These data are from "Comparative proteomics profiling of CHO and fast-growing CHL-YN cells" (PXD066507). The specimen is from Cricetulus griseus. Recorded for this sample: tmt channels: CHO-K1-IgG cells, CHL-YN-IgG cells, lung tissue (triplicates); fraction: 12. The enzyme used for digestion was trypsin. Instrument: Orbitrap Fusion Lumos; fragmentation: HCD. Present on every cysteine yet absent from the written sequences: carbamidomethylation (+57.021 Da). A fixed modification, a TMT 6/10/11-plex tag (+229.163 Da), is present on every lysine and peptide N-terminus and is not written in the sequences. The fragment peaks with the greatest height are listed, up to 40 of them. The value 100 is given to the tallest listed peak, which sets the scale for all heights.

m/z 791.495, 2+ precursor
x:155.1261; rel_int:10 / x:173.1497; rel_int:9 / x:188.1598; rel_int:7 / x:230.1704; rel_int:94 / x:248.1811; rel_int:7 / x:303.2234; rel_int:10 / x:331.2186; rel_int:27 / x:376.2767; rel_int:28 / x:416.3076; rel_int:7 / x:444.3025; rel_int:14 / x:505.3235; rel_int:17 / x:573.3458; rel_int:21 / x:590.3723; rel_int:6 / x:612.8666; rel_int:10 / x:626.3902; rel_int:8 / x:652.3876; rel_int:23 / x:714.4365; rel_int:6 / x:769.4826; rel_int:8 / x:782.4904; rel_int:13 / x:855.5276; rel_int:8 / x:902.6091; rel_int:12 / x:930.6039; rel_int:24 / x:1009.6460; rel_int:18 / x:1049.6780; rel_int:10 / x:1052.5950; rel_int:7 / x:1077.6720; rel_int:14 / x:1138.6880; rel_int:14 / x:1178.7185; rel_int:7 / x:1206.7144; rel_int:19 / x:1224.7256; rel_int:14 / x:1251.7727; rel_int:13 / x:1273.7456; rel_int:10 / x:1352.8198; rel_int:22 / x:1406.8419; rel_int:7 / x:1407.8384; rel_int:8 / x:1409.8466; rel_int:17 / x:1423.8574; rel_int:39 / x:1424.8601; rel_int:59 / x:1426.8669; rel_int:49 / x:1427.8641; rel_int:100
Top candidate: TIEKFEK 0.99
PTMs: only the fixed ones
Elemental formula: C65[13C]12H127N12[15N]3O19
Calculated mass: 1580.9746 Da
Matched intensity: 49%
Bonds covered: 6 of 6
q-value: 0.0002
Marked peaks: 376.2767 [y(1)], 505.3235 [y(2)], 652.3876 [y(3)], 1009.6460 [y(4)], 1138.6880 [y(5)], 1251.7727 [y(6)], 626.3902 [y(6)^2+], 331.2186 [b(1)], 444.3025 [b(2)], 573.3458 [b(3)], 930.6039 [b(4)], 1077.6720 [b(5)], 1206.7144 [b(6)], 303.2234 [a(1)], 416.3076 [a(2)], 902.6091 [a(4)], 1049.6780 [a(5)], 1178.7185 [a(6)], 782.4904 [p-18^2+], 230.1704 [cleaved tag]